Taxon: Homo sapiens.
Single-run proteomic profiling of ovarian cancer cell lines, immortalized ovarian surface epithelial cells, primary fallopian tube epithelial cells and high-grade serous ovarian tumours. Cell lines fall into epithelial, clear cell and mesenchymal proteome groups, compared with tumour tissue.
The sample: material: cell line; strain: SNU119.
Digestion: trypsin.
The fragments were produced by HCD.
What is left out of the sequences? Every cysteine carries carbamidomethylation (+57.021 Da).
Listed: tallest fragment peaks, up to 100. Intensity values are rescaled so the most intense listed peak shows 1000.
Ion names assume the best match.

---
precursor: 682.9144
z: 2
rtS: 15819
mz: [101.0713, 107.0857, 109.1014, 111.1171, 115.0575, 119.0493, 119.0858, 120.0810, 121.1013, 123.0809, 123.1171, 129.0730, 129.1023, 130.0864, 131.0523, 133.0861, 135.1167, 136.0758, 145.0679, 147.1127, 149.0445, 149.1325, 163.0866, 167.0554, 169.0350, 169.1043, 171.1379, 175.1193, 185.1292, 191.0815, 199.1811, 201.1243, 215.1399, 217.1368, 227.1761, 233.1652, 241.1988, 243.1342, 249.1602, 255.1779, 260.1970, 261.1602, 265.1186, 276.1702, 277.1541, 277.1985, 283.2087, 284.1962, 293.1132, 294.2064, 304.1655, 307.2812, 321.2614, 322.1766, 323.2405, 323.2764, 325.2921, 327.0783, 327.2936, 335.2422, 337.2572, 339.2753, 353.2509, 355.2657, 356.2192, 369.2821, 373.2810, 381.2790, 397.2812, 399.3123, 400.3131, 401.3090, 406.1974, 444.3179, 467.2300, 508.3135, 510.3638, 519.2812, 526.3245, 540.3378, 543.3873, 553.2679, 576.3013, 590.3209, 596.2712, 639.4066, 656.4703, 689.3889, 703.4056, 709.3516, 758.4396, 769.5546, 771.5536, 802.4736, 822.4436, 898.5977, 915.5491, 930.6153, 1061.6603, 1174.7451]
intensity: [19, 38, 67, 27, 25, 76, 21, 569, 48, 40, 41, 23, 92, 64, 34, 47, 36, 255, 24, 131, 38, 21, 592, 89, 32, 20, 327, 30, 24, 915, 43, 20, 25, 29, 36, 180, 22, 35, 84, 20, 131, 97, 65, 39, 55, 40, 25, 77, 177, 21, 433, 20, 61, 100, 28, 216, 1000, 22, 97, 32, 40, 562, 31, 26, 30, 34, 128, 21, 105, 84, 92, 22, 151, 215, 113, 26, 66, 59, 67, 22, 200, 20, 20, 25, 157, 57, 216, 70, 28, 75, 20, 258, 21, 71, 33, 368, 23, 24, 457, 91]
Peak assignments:
147.11 → y1 +K
260.20 → y2 +L
373.28 → y3 +L
444.32 → y4 +A
543.39 → y5 +V
656.47 → y6 +I
769.55 → y7 +L
898.60 → y8 +E
1061.66 → y9 +Y
1174.75 → y10 +L
191.08 → b1 +(carb)-F
304.17 → b2 +L
467.23 → b3 +Y
596.27 → b4 +E
709.35 → b5 +L
822.44 → b6 +I
129.10 → y1-H2O
130.09 → y1-NH3
163.09 → a1
276.17 → a2
185.13 → internal-AL
199.18 → internal-LI-CO
215.14 → internal-EL-CO
227.18 → internal-LI
243.13 → internal-EL
249.16 → internal-LY-CO
265.12 → internal-YE-CO
277.15 → internal-LY
284.20 → internal-IVA
293.11 → internal-YE
356.22 → internal-ELI
397.28 → internal-LIVA
406.20 → internal-LYE
519.28 → internal-LYEL
120.08 → imm(F)
136.08 → imm(Y)
Rank 1: (carb)-FLYELIVALLK, near certain, 99%
Elemental formula: C68H109N13O16
Backbone bonds with an ion: 10 of 10
Neutral mass: 1363.814 Da